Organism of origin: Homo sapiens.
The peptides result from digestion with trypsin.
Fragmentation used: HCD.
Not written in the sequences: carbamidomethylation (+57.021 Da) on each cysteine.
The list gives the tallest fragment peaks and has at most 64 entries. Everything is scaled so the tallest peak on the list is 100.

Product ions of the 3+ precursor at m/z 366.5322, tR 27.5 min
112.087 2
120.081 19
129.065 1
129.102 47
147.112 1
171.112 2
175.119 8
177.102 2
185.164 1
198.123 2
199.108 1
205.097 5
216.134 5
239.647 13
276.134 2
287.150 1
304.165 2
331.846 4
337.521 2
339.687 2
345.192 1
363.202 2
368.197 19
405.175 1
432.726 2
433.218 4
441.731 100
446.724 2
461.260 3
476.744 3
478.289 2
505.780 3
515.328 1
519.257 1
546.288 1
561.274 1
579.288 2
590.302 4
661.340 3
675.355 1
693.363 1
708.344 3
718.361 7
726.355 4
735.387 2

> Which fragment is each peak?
[(175.12, "y1"), (478.29, "y3"), (239.65, "y3 2+"), (304.17, "y4 2+"), (339.69, "y5 2+"), (735.39, "y6"), (368.20, "y6 2+"), (441.73, "y7 2+"), (505.78, "y8 2+"), (337.52, "y8 3+"), (216.13, "b2"), (363.20, "b3"), (461.26, "y3-NH3"), (590.30, "y4-NH3"), (661.34, "y5-NH3"), (718.36, "y6-NH3"), (432.73, "y7-H2O 2+"), (433.22, "y7-NH3 2+"), (198.12, "b2-H2O"), (199.11, "b2-NH3"), (345.19, "b3-H2O"), (129.07, "GA internal"), (177.10, "FG-CO internal"), (205.10, "FG internal"), (276.13, "FGA internal"), (405.18, "FGAE internal"), (112.09, "R-NH3 immonium"), (120.08, "F immonium")]

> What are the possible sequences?
SKFGAEFRR
Assignment confidence: 0.99